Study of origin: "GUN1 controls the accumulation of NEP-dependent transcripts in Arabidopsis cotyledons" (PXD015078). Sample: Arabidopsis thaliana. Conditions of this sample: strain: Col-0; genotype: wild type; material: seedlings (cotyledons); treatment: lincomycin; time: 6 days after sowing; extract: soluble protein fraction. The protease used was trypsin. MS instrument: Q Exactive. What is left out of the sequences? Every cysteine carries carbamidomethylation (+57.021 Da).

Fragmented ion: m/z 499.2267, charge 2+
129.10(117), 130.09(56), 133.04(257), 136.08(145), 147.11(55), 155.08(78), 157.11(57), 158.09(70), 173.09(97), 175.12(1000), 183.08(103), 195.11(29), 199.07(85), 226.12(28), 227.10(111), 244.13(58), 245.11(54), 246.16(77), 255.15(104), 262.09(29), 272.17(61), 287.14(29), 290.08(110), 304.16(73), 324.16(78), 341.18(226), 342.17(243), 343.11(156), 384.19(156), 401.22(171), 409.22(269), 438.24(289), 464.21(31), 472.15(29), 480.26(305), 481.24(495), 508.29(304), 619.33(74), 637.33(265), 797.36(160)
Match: EACEVYAR
Confidence: 99%
PTMs: only the fixed ones | Calculated monoisotopic mass: 996.4335 Da | Mass error: +5.4 ppm | Matched intensity: 52% | Residues the ladder does not order: E1-A2
Assigned peaks:
129.10(117) "?", 130.09(56) "?", 133.04(257) "Imm-C(cam)", 136.08(145) "Imm-Y", 147.11(55) "?", 155.08(78) "?", 157.11(57) "y_1-18", 158.09(70) "y_1-17", 173.09(97) "a_2", 175.12(1000) "y_1", 183.08(103) "b_2-18", 195.11(29) "?", 199.07(85) "?", 226.12(28) "?", 227.10(111) "?", 244.13(58) "?", 245.11(54) "?", 246.16(77) "y_2", 255.15(104) "?", 262.09(29) "int. CE-28", 272.17(61) "?", 287.14(29) "?", 290.08(110) "int. CE", 304.16(73) "?", 324.16(78) "?", 341.18(226) "?", 342.17(243) "?", 343.11(156) "b_3-18", 384.19(156) "?", 401.22(171) "?", 409.22(269) "y_3", 438.24(289) "?", 464.21(31) "?", 472.15(29) "b_4-18", 480.26(305) "?", 481.24(495) "?", 508.29(304) "y_4", 619.33(74) "y_5-18", 637.33(265) "y_5", 797.36(160) "y_6"